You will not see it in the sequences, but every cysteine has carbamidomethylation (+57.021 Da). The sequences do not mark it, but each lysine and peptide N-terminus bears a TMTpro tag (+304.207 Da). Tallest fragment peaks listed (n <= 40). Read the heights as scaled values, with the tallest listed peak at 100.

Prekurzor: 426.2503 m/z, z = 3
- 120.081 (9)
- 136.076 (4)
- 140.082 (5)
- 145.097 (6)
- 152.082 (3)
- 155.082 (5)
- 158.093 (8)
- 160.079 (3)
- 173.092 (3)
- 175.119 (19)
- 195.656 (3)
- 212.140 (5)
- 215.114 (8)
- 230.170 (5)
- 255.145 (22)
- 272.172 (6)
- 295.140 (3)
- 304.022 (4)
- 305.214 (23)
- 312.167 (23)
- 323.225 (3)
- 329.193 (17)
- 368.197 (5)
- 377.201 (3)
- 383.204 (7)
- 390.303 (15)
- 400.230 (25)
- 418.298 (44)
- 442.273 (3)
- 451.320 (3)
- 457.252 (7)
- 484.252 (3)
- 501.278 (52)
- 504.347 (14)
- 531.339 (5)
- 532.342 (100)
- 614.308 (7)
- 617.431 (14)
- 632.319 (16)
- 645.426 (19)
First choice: LNIMTAGPR (almost certain)
Modifications: only the fixed ones
Mass error: -0.2 ppm
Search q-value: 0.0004
Protein match: Catalase (Cat, P04762)
Residues: 39-47
Stretches of unproven order: none
Ion assignments:
ion	m/z
y1 +R	175.119
y2 +P	272.172
y3 +G	329.193
y4 +A	400.230
y5 +T	501.278
y6 +M	632.319
b1 +L	418.298
b2 +N	532.342
b3 +I	645.426
y1-NH3	158.093
y2-NH3	255.145
y3-NH3	312.167
y4-NH3	383.204
y5-NH3	484.252
y6-H2O	614.308
a1	390.303
a2	504.347
a3	617.431
int TA-CO	145.097
int GP	155.082
int TA	173.092
cleaved tag	305.214

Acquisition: Sample organism: Rattus norvegicus. Sample conditions: strain: Wistar (RjHan:WI), male; material: liver; fraction: 1. The sample was digested using trypsin. Setup: Q Exactive HF, HCD.